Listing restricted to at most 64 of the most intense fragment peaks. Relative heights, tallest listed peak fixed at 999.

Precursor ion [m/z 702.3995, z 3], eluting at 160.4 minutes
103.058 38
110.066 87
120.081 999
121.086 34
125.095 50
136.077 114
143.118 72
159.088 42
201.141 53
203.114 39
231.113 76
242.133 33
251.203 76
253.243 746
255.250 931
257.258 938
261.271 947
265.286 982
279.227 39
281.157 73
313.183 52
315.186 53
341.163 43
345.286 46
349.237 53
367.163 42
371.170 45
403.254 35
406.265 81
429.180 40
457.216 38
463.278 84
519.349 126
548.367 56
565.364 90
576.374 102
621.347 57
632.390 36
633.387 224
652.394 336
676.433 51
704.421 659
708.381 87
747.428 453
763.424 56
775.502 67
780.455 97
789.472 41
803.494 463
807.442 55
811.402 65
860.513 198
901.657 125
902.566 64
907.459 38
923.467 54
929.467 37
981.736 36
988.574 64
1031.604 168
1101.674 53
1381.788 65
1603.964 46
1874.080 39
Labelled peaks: {"565.364": "y2", "652.394": "y3", "780.455": "y4", "406.265": "b1", "519.349": "b2", "633.387": "b3", "704.421": "b4", "803.494": "b5", "902.566": "b6", "1031.604": "b7", "763.424": "y4-NH3", "676.433": "a4", "775.502": "a5", "120.081": "immonium F", "121.086": "immonium F+i"}
ID: [+304.2071]-TINAVVEFFQSNK[+304.2071] (0.99)
Calculated monoisotopic mass: 2104.1814 Da
Precursor error: -2.2 ppm
Neutral mass: 2104.177 Da

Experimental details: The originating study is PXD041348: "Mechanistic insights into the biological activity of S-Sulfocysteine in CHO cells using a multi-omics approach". The sample was sourced from Cricetulus griseus. Conditions of this sample: run type: fraction series; strain: CHO-K1 GS; material: cells; extract: tryptic peptides, high pH reversed-phase fraction; fraction: fraction 4. Proteolytic enzyme: trypsin. MS used: timsTOF Pro.